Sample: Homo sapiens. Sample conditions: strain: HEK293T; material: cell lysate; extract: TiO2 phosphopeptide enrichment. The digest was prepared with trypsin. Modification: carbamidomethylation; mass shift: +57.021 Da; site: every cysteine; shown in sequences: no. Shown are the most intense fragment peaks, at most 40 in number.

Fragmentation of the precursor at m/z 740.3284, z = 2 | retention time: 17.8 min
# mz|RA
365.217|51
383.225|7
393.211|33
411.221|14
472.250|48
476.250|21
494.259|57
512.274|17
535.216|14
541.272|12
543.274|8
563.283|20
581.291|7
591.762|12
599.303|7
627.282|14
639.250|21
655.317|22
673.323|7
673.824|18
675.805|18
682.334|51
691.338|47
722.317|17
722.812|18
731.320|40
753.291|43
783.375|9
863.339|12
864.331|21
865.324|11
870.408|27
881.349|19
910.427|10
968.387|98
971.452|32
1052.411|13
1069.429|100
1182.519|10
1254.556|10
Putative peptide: EPAITSQNS(+79.97)PEAR
Confidence in the match: confident
PTMs: phosphorylation on S9
Precursor mass error: +1.3 ppm
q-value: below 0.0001
Protein's organism: Homo sapiens
Observed mass: 1478.642 Da
Order not fixed by the main ion series: P10-R13
Peak identities: 383.23 -> a4; 393.21 -> b4-18; 411.22 -> b4; 472.25 -> y4; 494.26 -> b5-18; 512.27 -> b5; 535.22 -> y9^2; 541.27 -> y5-98; 581.29 -> b6-18; 591.76 -> y10^2; 599.30 -> b6; 627.28 -> y11^2; 639.25 -> y5; 655.32 -> y6-98; 675.81 -> y12^2; 691.34 -> prec-98^2; 731.32 -> prec-18^2; 753.29 -> y6; 783.38 -> y7-98; 863.34 -> y7-18; 864.33 -> y7-17; 870.41 -> y8-98; 881.35 -> y7; 910.43 -> b9-98; 968.39 -> y8; 971.45 -> y9-98; 1052.41 -> y9-17; 1069.43 -> y9; 1182.52 -> y10